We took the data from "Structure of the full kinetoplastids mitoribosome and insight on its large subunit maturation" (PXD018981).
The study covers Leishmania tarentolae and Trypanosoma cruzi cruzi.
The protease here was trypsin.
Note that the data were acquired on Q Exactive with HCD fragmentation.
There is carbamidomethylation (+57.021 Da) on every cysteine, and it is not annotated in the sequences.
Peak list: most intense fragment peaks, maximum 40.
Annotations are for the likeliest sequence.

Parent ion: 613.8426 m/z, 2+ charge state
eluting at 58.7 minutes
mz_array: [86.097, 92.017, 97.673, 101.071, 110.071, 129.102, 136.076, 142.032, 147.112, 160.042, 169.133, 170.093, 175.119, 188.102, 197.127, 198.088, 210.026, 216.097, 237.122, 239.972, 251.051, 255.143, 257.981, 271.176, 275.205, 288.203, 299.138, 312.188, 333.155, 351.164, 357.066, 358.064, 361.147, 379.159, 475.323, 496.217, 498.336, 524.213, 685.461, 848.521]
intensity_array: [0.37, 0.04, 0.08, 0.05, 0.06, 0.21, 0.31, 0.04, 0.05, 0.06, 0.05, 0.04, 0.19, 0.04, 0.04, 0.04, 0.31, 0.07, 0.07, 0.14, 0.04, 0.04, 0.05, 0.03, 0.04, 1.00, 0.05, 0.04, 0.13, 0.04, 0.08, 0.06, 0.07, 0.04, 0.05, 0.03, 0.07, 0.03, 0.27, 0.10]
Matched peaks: [(86.097, "L/I immonium"), (129.102, "y1-H2O+"), (136.076, "Y immonium"), (147.112, "y1+"), (188.102, "a3+"), (198.088, "b3-H2O+"), (216.097, "b3+"), (275.205, "y2+"), (312.188, "internal PIT"), (351.164, "a4+"), (361.147, "b4-H2O+"), (379.159, "b4+"), (475.323, "y4+"), (524.213, "b5-H2O+"), (685.461, "y6+"), (848.521, "y7+")]
Best match: GGTYYPITVKK
Posterior probability: 99%
Lower-ranked matches: none
Calculated mass: 1225.6707 Da | Matched intensity: 39% | Bonds covered: 6 of 10 | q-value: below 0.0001 | Neutral mass: 1225.671 Da | Residues the ladder does not order: G1-T3, P6-I7, T8-V9